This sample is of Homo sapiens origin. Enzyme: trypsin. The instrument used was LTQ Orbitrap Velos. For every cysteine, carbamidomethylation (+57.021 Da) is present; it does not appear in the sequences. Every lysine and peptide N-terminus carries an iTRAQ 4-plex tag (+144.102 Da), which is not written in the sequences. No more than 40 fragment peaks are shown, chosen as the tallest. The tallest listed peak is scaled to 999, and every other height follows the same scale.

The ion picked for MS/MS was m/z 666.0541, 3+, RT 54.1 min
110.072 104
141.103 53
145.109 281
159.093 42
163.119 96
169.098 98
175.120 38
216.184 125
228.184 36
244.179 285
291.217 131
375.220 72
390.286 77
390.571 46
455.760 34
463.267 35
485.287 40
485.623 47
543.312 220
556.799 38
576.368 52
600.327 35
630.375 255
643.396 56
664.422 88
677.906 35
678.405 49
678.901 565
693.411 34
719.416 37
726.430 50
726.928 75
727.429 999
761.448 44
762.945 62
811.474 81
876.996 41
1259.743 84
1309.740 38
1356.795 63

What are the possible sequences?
{"VMPAPPPKENAWVK": "99%"}

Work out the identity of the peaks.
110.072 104 unassigned
141.103 53 internal PA-CO
145.109 281 intact tag
159.093 42 Imm-W
163.119 96 unassigned
169.098 98 internal PA
175.120 38 unassigned
216.184 125 a1
228.184 36 unassigned
244.179 285 b1
291.217 131 y1
375.220 72 b2
390.286 77 y2
390.571 46 unassigned
455.760 34 unassigned
463.267 35 unassigned
485.287 40 unassigned
485.623 47 unassigned
543.312 220 b4
556.799 38 unassigned
576.368 52 y3
600.327 35 unassigned
630.375 255 y8 2+
643.396 56 unassigned
664.422 88 unassigned
677.906 35 unassigned
678.405 49 unassigned
678.901 565 y9 2+
693.411 34 internal PPPKE
719.416 37 unassigned
726.430 50 unassigned
726.928 75 unassigned
727.429 999 y10 2+
761.448 44 y5
762.945 62 y11 2+
811.474 81 y12 2+
876.996 41 y13 2+
1259.743 84 y8
1309.740 38 unassigned
1356.795 63 y9

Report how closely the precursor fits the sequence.
The m/z calculates to 666.0520, so the error is +3.2 ppm.

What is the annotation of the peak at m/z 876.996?
At m/z 876.996 the ion is y13 2+, which denotes the last 13 residues (MPAPPPKENAWVK), charge 2+.